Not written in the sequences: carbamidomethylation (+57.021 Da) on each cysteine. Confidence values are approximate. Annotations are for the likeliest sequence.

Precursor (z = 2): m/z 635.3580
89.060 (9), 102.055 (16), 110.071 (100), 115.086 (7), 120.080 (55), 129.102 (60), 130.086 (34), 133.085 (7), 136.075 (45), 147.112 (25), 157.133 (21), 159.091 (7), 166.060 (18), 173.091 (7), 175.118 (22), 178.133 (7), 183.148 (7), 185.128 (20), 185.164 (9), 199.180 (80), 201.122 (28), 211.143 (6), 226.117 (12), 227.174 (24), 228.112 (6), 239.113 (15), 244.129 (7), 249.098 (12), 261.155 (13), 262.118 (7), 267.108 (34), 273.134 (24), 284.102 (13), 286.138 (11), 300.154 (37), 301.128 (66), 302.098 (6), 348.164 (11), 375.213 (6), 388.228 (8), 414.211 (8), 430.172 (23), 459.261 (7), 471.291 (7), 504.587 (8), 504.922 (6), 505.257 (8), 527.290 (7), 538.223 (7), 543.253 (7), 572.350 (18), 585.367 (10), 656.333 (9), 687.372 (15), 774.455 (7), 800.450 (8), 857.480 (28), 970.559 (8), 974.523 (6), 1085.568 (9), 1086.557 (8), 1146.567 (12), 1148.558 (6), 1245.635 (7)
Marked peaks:
175.118  y1 +R
388.228  y4 +GVG
459.261  y5 +A
572.350  y6 +L
687.372  y7 +D
800.450  y8 +L
857.480  y9 +G
970.559  y10 +L
1085.568  y11 +D
185.128  b2 +LA
300.154  b3 +D
157.133  a2
Call: LADLGLDLAGVGR (confidence 0.99)
Elemental formula: C55H96N16O18
Monoisotopic mass: 1268.7089 Da
Precursor error: -5.8 ppm
Explained intensity: 18%
Bond coverage: 9 of 12
From protein: Multidrug efflux system protein (NITMOv2_0022, A0A0K2G680)
Position in protein: 708-720
Species: Nitrospira moscoviensis
Precursor neutral mass: 1268.701 Da

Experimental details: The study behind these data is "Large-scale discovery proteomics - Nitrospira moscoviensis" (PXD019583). The sample was taken from Nitrospira moscoviensis. Conditions of this sample: run type: fraction series; strain: M-1; genome: NZ_CP011801.1; material: cells; medium: NOB mineral salts medium with nitrite; setting: membrane bioreactor, steady state; extract: soluble protein fraction, high pH reversed-phase fractionated; fraction: high pH fraction 8. The proteins were cleaved with trypsin. Data were collected on Q Exactive.